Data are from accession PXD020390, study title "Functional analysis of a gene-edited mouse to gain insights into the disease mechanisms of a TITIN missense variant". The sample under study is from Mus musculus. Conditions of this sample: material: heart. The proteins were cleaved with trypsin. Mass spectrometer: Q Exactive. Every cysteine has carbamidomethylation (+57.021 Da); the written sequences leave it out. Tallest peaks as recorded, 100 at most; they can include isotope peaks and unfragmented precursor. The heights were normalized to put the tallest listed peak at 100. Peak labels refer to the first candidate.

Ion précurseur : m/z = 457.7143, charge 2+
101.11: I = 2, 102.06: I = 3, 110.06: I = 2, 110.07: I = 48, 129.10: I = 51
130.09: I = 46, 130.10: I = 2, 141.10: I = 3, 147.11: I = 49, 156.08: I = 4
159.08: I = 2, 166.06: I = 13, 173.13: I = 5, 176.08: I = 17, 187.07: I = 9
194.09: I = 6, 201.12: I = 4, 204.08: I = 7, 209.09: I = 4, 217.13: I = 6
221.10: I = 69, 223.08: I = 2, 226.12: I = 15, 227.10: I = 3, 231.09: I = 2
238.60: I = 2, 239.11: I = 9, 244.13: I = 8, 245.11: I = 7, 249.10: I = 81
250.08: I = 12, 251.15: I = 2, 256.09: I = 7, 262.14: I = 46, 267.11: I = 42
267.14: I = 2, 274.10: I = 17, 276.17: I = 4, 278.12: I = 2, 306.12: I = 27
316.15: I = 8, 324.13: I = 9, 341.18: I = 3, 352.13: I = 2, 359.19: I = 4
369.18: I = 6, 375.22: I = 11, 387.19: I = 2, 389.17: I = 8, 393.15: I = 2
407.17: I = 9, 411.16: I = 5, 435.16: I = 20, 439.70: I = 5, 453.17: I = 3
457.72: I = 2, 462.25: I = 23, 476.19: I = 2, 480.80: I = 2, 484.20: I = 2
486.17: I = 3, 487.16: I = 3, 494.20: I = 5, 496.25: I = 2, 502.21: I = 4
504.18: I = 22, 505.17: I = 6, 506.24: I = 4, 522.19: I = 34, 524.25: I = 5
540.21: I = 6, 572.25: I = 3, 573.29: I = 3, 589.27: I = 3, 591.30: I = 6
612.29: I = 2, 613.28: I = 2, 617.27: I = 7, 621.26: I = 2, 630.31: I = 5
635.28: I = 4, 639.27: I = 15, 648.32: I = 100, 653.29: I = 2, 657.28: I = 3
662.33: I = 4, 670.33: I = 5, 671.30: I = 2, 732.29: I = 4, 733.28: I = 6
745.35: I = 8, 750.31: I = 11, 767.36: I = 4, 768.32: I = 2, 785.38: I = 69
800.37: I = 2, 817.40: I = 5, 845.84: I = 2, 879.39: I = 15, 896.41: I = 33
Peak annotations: {"147.11": "y1", "262.14": "y2", "375.22": "y3", "462.25": "y4", "591.30": "y5", "648.32": "y6", "785.38": "y7", "267.11": "b2", "324.13": "b3", "453.17": "b4", "540.21": "b5", "653.29": "b6", "768.32": "b7", "129.10": "y1-H2O", "130.09": "y1-NH3", "244.13": "y2-H2O", "245.11": "y2-NH3", "573.29": "y5-H2O", "630.31": "y6-H2O", "316.15": "y6-NH3²⁺", "767.36": "y7-H2O", "249.10": "b2-H2O", "306.12": "b3-H2O", "435.16": "b4-H2O", "522.19": "b5-H2O", "635.28": "b6-H2O", "750.31": "b7-H2O", "102.06": "a1", "239.11": "a2", "457.72": "precursor²⁺", "159.08": "GE-CO internal", "173.13": "SL-CO internal", "187.07": "GE internal", "201.12": "SL internal", "256.09": "GES-H2O internal", "274.10": "GES internal", "387.19": "GESL internal", "411.16": "HGES internal", "101.11": "immonium K", "110.07": "immonium H"}
Best hit: EHGESLDK
Est. probability: 99%
Elemental formula: C37H59N11O16; Calculated mass: 913.4141 Da; Backbone bonds with an ion: 7 of 7; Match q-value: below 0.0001; Protein's organism: Mus musculus; Precursor neutral mass: 913.414 Da; Stretches of unproven order: none